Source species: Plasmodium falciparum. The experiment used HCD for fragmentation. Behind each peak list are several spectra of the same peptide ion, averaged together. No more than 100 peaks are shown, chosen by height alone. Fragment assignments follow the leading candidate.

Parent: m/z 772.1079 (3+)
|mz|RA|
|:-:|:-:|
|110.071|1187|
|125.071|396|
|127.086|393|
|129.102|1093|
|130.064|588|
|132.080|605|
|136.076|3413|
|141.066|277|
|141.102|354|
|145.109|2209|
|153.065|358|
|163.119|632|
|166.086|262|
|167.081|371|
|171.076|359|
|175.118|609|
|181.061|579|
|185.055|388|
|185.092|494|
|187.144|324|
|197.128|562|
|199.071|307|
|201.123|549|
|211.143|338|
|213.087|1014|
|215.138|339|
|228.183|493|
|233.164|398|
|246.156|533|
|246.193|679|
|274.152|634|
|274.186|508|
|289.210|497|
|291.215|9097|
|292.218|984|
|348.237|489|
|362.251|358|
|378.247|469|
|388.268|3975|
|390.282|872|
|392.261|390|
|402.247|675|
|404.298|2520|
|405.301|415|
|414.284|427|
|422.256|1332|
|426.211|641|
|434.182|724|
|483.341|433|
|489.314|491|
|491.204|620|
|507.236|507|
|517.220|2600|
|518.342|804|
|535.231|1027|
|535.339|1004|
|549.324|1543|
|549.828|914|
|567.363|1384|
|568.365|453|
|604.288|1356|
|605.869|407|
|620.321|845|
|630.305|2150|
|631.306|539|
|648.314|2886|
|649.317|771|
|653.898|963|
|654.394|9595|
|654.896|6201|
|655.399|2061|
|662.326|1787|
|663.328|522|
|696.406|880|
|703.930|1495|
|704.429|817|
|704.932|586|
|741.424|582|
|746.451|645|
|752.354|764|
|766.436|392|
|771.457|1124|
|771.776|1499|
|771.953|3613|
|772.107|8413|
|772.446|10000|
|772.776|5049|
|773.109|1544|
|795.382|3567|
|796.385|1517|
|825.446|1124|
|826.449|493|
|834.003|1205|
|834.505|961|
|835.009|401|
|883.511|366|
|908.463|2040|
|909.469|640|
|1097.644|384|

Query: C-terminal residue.
Lysine, i.e. K.

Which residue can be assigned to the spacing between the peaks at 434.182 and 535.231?
Taking the difference yields 101.049, in agreement with threonine (T), residue mass 101.048.

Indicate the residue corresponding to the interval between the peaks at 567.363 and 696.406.
The gap equals 129.043 and corresponds to glutamate (E), which has a residue mass of 129.043.

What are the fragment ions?
291.215  y1 +K[iTRAQ4plex]
404.298  y2 +L
567.363  y3 +Y
696.406  y4 +E
825.446  y5 +E
1097.644  y6 +K[iTRAQ4plex]
549.324  y6 2+
605.869  y7 2+ +I
654.394  y8 2+ +P
703.930  y9 2+ +V
834.003  y11 2+ +FI
274.152  b1 +[iTRAQ4plex]-E
434.182  b2 +C[Carbamidomethyl]
535.231  b3 +T
648.314  b4 +I
795.382  b5 +F
908.463  b6 +I
274.186  y1-NH3
517.220  b3-H2O
630.305  b4-H2O
246.156  a1
507.236  a3
620.321  a4
766.436  parent-NH3 3+
772.107  parent 3+
187.144  internal-TI-CO
197.128  internal-VP
211.143  internal-PI
215.138  internal-TI
402.247  internal-K[iTRAQ4plex]E
483.341  internal-PIK[iTRAQ4plex]
741.424  internal-PIK[iTRAQ4plex]EE
136.076  imm. Y
145.109  intact tag
292.218  y1 iso1
405.301  y2 iso1
549.828  y6 2+ iso1
568.365  y3 iso1
631.306  b4-H2O iso1
649.317  b4 iso1
654.896  y8 2+ iso1
655.399  y8 2+ iso2
704.429  y9 2+ iso1
704.932  y9 2+ iso2
772.446  parent 3+ iso1
772.776  parent 3+ iso2
773.109  parent 3+ iso3
796.385  b5 iso1
826.449  y5 iso1
834.505  y11 2+ iso1
835.009  y11 2+ iso2
909.469  b6 iso1

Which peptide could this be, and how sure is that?
[iTRAQ4plex]-EC[Carbamidomethyl]TIFIVPIK[iTRAQ4plex]EEYLK[iTRAQ4plex] (secure)